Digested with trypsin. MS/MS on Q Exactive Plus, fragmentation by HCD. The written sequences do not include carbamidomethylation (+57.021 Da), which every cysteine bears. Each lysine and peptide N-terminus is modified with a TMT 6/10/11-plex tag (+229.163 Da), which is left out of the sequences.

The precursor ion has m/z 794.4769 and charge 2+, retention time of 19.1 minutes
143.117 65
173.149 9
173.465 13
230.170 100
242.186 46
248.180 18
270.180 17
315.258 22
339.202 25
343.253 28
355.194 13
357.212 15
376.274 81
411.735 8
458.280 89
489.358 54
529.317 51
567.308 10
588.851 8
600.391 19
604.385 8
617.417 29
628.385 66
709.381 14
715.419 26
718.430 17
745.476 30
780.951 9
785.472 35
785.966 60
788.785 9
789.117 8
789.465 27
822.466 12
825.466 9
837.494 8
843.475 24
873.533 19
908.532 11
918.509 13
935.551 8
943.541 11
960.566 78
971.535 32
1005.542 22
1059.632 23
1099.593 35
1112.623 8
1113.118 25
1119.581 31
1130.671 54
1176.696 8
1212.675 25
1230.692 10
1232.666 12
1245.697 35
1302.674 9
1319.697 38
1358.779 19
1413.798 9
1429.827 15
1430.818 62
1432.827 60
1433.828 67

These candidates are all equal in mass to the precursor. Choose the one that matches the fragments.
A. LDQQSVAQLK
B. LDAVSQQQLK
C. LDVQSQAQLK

The answer is LDAVSQQQLK, option B.

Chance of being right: 99%
Fragment annotation: y(1) at 376.274 | y(2) at 489.358 | y(3) at 617.417 | y(4) at 745.476 | y(5) at 873.533 | y(6) at 960.566 | y(7) at 1059.632 | y(8) at 1130.671 | y(9) at 1245.697 | b(1) at 343.253 | b(2) at 458.280 | b(3) at 529.317 | b(4) at 628.385 | b(5) at 715.419 | b(6) at 843.475 | b(7) at 971.535 | b(8) at 1099.593 | b(9) at 1212.675 | y(3)-NH3 at 600.391 | y(6)-NH3 at 943.541 | b(6)-H2O at 825.466 | a(1) at 315.258 | parent-H2O^2 at 785.472 | parent-NH3^2 at 785.966 | cleaved tag at 230.170
Likely also present: AHEAAILAAEAEENKK [z=3] - b(3) at 567.308 | b(5) at 709.381 | b(6) at 822.466 | b(7) at 935.551 | y(6) at 1176.696